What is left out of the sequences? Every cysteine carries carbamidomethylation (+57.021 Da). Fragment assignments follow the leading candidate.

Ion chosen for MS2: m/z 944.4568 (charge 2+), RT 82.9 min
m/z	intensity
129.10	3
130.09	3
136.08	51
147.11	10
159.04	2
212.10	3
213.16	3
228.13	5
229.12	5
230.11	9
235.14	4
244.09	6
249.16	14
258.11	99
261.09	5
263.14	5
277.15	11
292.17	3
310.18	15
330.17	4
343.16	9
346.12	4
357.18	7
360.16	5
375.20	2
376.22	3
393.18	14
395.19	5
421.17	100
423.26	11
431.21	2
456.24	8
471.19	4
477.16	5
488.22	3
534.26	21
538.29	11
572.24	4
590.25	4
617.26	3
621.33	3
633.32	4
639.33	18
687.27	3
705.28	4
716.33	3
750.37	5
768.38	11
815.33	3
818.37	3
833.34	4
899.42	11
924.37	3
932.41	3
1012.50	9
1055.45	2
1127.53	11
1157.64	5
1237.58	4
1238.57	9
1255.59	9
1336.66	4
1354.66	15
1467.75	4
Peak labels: 421.17 (b3); 258.11 (b2); 136.08 (imm. Y); 534.26 (b4); 639.33 (y5); 310.18 (y2); 1354.66 (y11); 393.18 (a3); 249.16 (int YI-CO); 899.42 (y7); 1127.53 (y9); 277.15 (int YI); 538.29 (y4); 768.38 (y6); 423.26 (y3); 147.11 (y1); 1255.59 (y10); 230.11 (a2); 1238.57 (y10-NH3); 1012.50 (y8); 343.16 (int VQD); 456.24 (int IVQD); 357.18 (int QDL); 244.09 (int QD); 261.09 (int ME); 360.16 (int DLM); 477.16 (int METD); 228.13 (int VQ); 263.14 (int VY); 229.12 (int DL); 750.37 (y6-H2O); 633.32 (b5); 235.14 (int VY-CO); 346.12 (int ETD); 1467.75 (y12); 330.17 (int TDL); 1237.58 (y10-H2O); 1336.66 (y11-H2O); 129.10 (y1-H2O); 292.17 (y2-H2O); 376.22 (int VYI); 130.09 (y1-NH3); 488.22 (int QDLM); 213.16 (int IV); 621.33 (y5-H2O); 159.04 (b1)
Call: [+43.0058]-DVYIVQDLMETDLYK
Reliability: near certain
Formula: C84H130N18O29S
Intensity explained: 91%
Cleavages seen: 14 of 14
Observed mass: 1886.899 Da
Order not fixed by the main ion series: none

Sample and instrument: Sample organism: Homo sapiens. Recorded for this sample: clinical group: histologically normal; time: adult; material: monocytes; extract: basic reversed-phase peptide fractionation; method: basic reversed-phase fractionation, LTQ Orbitrap Elite; fraction: 10. Enzyme used for proteolysis: trypsin. The spectra were recorded with HCD fragmentation.